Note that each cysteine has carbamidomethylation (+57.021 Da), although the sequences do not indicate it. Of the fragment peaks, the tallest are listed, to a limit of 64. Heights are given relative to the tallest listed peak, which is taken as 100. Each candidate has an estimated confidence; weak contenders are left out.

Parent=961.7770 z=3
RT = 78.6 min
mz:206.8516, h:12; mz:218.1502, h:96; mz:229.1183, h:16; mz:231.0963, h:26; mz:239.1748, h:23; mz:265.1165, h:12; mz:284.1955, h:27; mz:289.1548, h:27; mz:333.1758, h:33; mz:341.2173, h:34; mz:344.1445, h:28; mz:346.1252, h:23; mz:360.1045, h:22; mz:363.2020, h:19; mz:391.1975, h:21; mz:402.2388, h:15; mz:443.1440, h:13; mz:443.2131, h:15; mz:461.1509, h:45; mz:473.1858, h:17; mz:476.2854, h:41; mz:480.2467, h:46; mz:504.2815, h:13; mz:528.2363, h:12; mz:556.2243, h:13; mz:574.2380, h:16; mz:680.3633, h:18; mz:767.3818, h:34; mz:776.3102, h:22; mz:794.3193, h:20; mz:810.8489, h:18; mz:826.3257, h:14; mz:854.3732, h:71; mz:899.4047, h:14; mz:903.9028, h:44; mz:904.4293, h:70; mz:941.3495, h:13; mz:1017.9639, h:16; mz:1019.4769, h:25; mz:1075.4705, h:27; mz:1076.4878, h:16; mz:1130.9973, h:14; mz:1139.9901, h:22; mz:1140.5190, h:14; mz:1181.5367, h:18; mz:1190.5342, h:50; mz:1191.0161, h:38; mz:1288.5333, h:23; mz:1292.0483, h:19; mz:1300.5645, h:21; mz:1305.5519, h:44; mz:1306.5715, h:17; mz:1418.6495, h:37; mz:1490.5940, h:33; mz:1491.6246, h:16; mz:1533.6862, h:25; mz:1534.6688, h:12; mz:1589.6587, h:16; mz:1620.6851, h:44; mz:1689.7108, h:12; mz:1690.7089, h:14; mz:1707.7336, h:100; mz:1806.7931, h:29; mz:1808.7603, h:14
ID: GILGYTEDDIVSSDLNGDDHSSIFDAK, confident, 99%
Modifications: none
Elemental formula: C123H187N31O49
Calculated mass: 2882.3094 Da
Precursor error: -0.1 ppm
Backbone bonds with an ion: 18 of 26
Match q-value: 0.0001
Protein: Glyceraldehyde-3-phosphate dehydrogenase (ASPBRDRAFT_196232, A0A1L9UKG1)
Residues: 271-297
Organism: Aspergillus brasiliensis
Residues whose order the peaks leave open: G1-L3, D9-I10, N16-D18, D19-H20, S22-I23, A26-K27
Matched peaks: y16 (1707.7336), y2 (218.1502), y16^2 (854.3732), y22^2 (1190.5342), y4 (480.2467), internal-TEDD (461.1509), y12 (1305.5519), y17^2 (903.9028), y15 (1620.6851), a5 (476.2854), y13 (1418.6495), b4 (341.2173), y7 (767.3818), y3 (333.1758), y17 (1806.7931), internal-DDI (344.1445), b3 (284.1955), y20^2 (1075.4705), internal-TE (231.0963), y9 (1019.4769), y14 (1533.6862), y12-NH3 (1288.5333), internal-TED (346.1252), y21^2 (1139.9901), internal-EDD (360.1045), y24^2 (1300.5645), y24-NH3^2 (1292.0483), y6 (680.3633), y15^2 (810.8489), y22-H2O^2 (1181.5367), internal-EDDI (473.1858), internal-DI (229.1183), y19^2 (1017.9639), internal-DDIV (443.2131), y16-NH3 (1690.7089), y21-H2O^2 (1130.9973), b5 (504.2815), y16-H2O (1689.7108), internal-YT (265.1165)

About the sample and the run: Source species: Aspergillus brasiliensis CBS 101740. Sample conditions: strain: CBS 101740; material: conidia; treatment: pulsed light; dose: 1.24 J/cm2. Proteins were subjected to digestion with trypsin. Data were collected on Q Exactive HF.